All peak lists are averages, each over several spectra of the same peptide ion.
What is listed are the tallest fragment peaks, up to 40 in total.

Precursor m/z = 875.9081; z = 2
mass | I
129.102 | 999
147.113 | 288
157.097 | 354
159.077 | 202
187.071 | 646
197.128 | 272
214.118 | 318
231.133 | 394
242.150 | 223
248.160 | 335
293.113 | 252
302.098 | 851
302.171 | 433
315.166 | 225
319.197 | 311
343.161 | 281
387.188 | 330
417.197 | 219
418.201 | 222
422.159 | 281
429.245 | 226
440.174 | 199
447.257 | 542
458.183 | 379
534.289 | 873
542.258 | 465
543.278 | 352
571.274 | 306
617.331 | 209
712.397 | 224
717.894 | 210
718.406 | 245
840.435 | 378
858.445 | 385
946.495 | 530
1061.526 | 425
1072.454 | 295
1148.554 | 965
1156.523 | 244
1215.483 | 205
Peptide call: GVGE[Dioxidation]DISDGGNAISGAATK
Conf.: 99%
Competing matches: -
PTMs: dioxidation on E4
Formula: C69H115N21O32
Share of listed intensity explained: 48%
Bonds covered: 11 of 18
Protein's organism: Escherichia coli
Fragment assignments:
ion	m/z
y1 +K	147.113
y2 +T	248.160
y3 +A	319.197
y5 +GA	447.257
y6 +S	534.289
y8 +AI	718.406
y11 +GGN	946.495
y12 +D	1061.526
y13 +S	1148.554
b2 +GV	157.097
b3 +G	214.118
y2-NH3	231.133
y3-NH3	302.171
y5-H2O	429.245
a2	129.102

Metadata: The sample analysed here came from Escherichia coli. Precursors were fragmented using HCD.